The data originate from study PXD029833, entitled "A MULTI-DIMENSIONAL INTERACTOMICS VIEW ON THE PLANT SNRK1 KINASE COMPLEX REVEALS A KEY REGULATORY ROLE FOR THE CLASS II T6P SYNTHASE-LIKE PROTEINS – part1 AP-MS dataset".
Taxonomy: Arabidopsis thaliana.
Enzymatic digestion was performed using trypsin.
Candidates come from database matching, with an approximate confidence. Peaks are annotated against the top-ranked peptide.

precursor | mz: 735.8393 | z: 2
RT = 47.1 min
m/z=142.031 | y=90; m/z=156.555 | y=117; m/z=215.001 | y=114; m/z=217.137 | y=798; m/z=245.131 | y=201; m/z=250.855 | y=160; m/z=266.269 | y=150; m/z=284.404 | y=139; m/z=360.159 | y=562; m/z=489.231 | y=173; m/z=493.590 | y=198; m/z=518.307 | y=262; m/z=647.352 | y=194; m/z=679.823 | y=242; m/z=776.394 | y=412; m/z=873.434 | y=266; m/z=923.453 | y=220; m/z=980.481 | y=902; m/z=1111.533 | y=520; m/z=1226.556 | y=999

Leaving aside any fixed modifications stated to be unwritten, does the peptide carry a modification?
None.

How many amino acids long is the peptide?
It has 12 residues.

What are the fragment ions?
[(518.307, "y4+"), (647.352, "y5+"), (776.394, "y6+"), (923.453, "y7+"), (980.481, "y8+"), (1111.533, "y9+"), (1226.556, "y10+"), (245.131, "b2+"), (360.159, "b3+"), (217.137, "a2+")]

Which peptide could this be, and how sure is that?
MLDMGFEEPVRF
Match probability: 99%

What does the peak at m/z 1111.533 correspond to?
mz=1111.533; ion=y9+; description=the last 9 residues (MGFEEPVRF), charge 1+

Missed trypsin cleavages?
1 missed, following R11.

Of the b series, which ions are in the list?
b2 and b3.